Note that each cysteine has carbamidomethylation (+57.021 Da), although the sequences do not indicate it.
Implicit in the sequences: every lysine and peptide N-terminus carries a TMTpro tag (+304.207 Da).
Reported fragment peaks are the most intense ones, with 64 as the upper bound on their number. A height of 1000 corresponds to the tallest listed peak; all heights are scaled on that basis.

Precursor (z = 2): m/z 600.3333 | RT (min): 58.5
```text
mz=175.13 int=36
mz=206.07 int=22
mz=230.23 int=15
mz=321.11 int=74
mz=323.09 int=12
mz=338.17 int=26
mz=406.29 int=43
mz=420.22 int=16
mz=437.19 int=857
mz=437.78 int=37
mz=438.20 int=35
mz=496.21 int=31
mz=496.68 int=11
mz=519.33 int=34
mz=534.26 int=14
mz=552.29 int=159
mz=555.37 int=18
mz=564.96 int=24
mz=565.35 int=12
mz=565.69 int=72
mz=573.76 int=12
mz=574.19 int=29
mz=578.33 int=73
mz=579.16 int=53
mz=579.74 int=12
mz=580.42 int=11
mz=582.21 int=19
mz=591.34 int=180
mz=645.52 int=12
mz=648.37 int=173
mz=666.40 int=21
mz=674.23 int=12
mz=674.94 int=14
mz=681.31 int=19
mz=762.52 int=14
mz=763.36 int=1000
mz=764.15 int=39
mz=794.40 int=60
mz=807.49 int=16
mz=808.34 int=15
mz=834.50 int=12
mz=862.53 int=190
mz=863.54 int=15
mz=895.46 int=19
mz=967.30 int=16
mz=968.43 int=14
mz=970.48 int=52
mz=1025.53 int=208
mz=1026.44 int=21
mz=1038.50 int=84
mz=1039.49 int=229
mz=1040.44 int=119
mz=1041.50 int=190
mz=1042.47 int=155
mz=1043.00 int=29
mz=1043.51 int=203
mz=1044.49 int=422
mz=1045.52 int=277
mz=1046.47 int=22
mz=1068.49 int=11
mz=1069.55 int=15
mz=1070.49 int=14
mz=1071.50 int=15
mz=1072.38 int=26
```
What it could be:
  TLEDVYR (prob. 0.99)
PTMs: only the fixed ones | Chemical formula: C47[13C]7H87N11[15N]2O17 | Theoretical neutral mass: 1198.6518 Da | Explained intensity: 54% | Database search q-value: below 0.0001 | Observed mass: 1198.652 Da | Order not fixed by the main ion series: none
Assignments:
ion	m/z
y1	175.13
y2	338.17
y3	437.19
y4	552.29
y6	794.40
b1	406.29
b2	519.33
b3	648.37
b4	763.36
b5	862.53
b6	1025.53
y2-NH3	321.11
p-H2O(2+)	591.34
b5+i	863.54
b6+i	1026.44

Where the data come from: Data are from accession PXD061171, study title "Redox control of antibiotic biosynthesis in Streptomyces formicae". organism=Streptomyces formicae. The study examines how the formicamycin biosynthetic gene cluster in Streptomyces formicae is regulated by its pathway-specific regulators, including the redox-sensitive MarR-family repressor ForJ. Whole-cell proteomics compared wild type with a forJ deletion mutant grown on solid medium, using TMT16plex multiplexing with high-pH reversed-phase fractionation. Sample details: material: whole-cell biomass; medium: SFM agar; time: 5 days growth. The proteins had been digested by trypsin. MS2 spectra: CID, acquired on Orbitrap Eclipse. MS2 resolution: low (0.5 m/z tolerance).